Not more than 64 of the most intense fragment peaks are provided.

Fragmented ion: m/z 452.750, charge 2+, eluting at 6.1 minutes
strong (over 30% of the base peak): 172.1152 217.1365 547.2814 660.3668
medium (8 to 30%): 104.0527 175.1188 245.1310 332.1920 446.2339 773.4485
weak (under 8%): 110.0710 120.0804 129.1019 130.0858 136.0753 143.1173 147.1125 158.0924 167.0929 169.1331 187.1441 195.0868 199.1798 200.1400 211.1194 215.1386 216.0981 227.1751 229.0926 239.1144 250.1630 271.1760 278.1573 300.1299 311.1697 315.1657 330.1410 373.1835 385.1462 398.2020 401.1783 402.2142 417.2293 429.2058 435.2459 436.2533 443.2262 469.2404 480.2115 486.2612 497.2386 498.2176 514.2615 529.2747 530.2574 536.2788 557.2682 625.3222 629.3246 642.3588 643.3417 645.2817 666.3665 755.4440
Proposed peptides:
  MLLTNNAK [0.99]
Modified residues: none
Molecular formula: C38H69N11O12S
Bond coverage: 6 of 7
Order not fixed by the main ion series: N6-A7
Ion assignments:
immonium M: 104.05
y1-18: 129.10
y1-17: 130.09
y1: 147.11
int LT-28: 187.14
int LL-28: 199.18
y2-18: 200.14
int LT: 215.14
int TN: 216.10
a2: 217.14
int LL: 227.18
int NN: 229.09
b2: 245.13
int NNA: 300.13
y3-17: 315.17
int TNN: 330.14
y3: 332.19
int TNNA: 401.18
y4-17: 429.21
int LTNN: 443.23
y4: 446.23
y5-18: 529.27
y5-17: 530.26
y5: 547.28
y6-18: 642.36
y6-17: 643.34
y6: 660.37
y7-18: 755.44
y7: 773.45

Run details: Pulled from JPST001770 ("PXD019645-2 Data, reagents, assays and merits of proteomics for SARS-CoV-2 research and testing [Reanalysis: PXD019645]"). Cleaved with trypsin. Measurements were performed with Orbitrap Fusion Lumos as the instrument.